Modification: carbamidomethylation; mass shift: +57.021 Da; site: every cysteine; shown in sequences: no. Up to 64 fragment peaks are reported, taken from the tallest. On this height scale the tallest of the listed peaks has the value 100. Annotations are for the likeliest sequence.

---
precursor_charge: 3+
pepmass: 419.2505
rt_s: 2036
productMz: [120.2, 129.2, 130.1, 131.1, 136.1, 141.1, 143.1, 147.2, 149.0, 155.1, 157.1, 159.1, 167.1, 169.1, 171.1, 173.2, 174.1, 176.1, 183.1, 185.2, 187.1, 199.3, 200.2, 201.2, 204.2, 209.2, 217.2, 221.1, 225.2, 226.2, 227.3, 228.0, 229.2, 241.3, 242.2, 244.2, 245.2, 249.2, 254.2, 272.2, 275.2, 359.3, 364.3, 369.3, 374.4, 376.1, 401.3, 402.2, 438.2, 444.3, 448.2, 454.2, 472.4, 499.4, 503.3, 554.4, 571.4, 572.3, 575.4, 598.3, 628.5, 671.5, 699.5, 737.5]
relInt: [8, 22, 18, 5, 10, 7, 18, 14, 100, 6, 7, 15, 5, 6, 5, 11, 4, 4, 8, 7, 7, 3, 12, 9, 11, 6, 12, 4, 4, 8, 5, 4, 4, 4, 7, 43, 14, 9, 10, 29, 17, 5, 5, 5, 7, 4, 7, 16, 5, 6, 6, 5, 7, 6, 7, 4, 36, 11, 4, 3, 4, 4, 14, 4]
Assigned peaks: {"y_2": 244.2, "b_5": 571.4, "a_1 or y_1-H2O": 129.2, "b_7": 699.5, "y_1": 147.2, "b_5 iso1": 572.3, "y_2-H2O": 226.2, "b_3": 369.3}
Proposed sequence: RIVSDAGITVPK [near certain, 99%]
Mods: none
Formula: C55H98N16O17
Monoisotopic mass: 1254.7296 Da
Matched intensity: 23%
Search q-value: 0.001
Neutral mass: 1254.730 Da
Residues the ladder does not order: R1-V3, S4-D5, A6-G7, I8-V10

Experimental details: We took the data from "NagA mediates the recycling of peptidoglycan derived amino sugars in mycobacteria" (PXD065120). The sample is from Mycolicibacterium smegmatis. Sample conditions: material: whole cells; medium: Middlebrook 7H9; time: mid-exponential phase (OD600 0.8); genotype: wild type. Enzymatic digestion was performed using trypsin. The experiment used Orbitrap Fusion as its mass spectrometer. MS2 resolution: low (0.5 m/z tolerance).